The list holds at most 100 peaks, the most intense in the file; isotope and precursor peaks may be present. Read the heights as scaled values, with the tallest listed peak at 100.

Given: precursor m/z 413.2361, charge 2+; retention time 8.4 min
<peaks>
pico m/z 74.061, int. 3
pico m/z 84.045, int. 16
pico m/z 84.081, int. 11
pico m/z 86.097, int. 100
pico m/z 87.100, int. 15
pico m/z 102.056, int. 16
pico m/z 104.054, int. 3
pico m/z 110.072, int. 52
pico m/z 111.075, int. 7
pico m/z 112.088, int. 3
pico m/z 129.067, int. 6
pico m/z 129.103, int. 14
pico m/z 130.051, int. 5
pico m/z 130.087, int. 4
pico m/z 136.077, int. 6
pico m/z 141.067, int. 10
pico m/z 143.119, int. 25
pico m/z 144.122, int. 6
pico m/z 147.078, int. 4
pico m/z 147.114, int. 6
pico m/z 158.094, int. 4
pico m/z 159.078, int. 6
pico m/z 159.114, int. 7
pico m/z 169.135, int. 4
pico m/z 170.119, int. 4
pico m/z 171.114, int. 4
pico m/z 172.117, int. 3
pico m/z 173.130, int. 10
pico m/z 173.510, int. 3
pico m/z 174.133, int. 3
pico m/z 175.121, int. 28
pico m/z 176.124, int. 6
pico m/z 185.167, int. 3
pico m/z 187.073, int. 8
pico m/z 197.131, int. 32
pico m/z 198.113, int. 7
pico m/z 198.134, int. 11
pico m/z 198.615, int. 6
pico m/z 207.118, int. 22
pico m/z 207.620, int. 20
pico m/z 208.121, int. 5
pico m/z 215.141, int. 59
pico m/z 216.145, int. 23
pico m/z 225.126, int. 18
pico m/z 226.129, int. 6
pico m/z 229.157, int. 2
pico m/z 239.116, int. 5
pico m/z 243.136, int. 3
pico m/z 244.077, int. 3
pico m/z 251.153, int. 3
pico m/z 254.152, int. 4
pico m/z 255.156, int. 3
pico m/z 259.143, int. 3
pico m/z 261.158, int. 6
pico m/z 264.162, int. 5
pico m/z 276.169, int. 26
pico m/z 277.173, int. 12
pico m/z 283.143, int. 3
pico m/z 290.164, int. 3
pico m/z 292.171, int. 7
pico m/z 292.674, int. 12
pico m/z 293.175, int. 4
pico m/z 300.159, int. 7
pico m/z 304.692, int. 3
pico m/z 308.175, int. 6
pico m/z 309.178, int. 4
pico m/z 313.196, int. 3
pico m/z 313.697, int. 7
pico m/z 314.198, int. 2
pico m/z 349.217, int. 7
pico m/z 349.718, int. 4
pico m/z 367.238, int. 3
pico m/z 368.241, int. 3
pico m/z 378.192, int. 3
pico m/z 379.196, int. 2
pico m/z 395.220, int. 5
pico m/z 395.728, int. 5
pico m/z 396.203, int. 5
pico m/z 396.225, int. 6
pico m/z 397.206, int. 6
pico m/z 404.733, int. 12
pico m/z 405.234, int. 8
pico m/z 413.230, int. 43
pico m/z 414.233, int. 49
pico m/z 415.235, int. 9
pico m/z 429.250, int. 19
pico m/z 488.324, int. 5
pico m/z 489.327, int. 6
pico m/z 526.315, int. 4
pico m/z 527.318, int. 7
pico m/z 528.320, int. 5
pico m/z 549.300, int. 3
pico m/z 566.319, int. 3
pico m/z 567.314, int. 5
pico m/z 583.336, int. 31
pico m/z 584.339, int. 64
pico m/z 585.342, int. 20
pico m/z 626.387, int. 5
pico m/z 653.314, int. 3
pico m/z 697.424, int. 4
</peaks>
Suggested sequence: ELGIHTR
Est. probability: 0.95
Other candidates: nothing close
Modified residues: none
Calculated mass: 824.4505 Da
Precursor error: +8.7 ppm
Explained intensity: 44%
Bond coverage: 4 of 6
Protein's organism: Saccharomyces cerevisiae
Stretches of unproven order: E1-L2, I4-H5
Assigned peaks: 74.061 imm(T) | 84.045 imm(E-H2O) | 86.097 imm(L/I) | 87.100 imm(L/I) M+1 | 102.056 a1 | 110.072 imm(H) | 111.075 imm(H) M+1 | 112.088 imm(R-NH3) | 143.119 int(LG-CO) | 144.122 int(LG-CO) M+1 | 158.094 y1-NH3 | 171.114 int(LG) | 175.121 y1 | 176.124 y1 M+1 | 215.141 a2 | 225.126 b2-H2O | 226.129 b2-H2O M+1 | 239.116 int(HT) | 243.136 b2 | 251.153 int(IH) | 259.143 y2-NH3 | 276.169 y2 | 277.173 y2 M+1 | 292.171 y5++ | 300.159 b3 | 308.175 int(GIH) | 395.220 y3-H2O | 396.203 y3-NH3 | 526.315 y4 | 583.336 y5

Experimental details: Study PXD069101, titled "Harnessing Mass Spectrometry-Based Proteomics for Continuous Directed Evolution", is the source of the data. Biological source: Saccharomyces cerevisiae. Proteins were digested with trypsin. How were the ions fragmented? By HCD.